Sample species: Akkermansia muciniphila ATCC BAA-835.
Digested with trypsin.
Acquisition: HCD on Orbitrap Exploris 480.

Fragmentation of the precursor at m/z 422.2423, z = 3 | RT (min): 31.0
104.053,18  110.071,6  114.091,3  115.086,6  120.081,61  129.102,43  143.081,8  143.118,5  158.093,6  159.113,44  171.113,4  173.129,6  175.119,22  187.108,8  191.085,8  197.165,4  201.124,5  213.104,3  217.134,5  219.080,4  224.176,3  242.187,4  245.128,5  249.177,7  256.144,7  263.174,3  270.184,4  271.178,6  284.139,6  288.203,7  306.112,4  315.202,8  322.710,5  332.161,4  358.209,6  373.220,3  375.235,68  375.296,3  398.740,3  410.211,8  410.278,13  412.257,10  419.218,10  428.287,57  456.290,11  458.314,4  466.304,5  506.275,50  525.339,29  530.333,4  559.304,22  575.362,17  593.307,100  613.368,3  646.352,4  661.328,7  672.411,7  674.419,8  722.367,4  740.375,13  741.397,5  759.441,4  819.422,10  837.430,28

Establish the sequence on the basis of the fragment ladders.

The precursor appears at m/z 422.2423 with charge 3+; its neutral mass is 1263.705 Da.

y-ion series, C-terminus onward, starting at 19.018 (water plus a proton):
y1 175.119: +156.101 = R
y2 288.203: +113.084 = L/I
y3 375.235: +87.032 = S
y4 506.275: +131.040 = M
y5 593.307: +87.032 = S
y6 740.375: +147.068 = F
y7 837.430: +97.055 = P
From: last y ion; to: whole peptide (MH+); difference: 427.28 = an unassigned stretch

b ladder, read from the N-terminal end, beginning with a proton (1.007):
b2 187.108: +186.101 = perhaps S + V (order unknown)
b3 315.202: +128.094 = K
b4 428.287: +113.085 = L/I
b5 525.339: +97.052 = P
b6 672.411: +147.072 = F
b7 759.441: +87.030 = S

The steps fix <186.101>KLPFSMSLR, where a mass stands for residues that they leave open. L = Leu or Ile.

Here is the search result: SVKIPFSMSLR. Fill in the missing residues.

SV weighs 186.100, for the gap of 186.101.
Its calculated mass is 1263.701 Da, and the precursor gives 1263.705.

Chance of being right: 0.99
Identified fragments: 104.05 [immonium M] | 120.08 [immonium F] | 158.09 [y1-17] | 159.11 [a2] | 173.13 [internal-SL-28] | 175.12 [y1] | 187.11 [b2] | 191.09 [internal-SM-28] | 201.12 [internal-SL] | 219.08 [internal-SM] | 242.19 [internal-KI] | 245.13 [y4-17^2+] | 263.17 [b5^2+] | 271.18 [y2-17] | 288.20 [y2] | 306.11 [internal-SMS] | 315.20 [b3] | 332.16 [internal-PFS] | 358.21 [y3-17] | 375.24 [y3] | 410.21 [y7-18^2+] | 410.28 [b4-18] | 419.22 [y7^2+] | 428.29 [b4] | 506.28 [y4] | 525.34 [b5] | 593.31 [y5] | 672.41 [b6] | 722.37 [y6-18] | 740.38 [y6] | 759.44 [b7] | 819.42 [y7-18] | 837.43 [y7]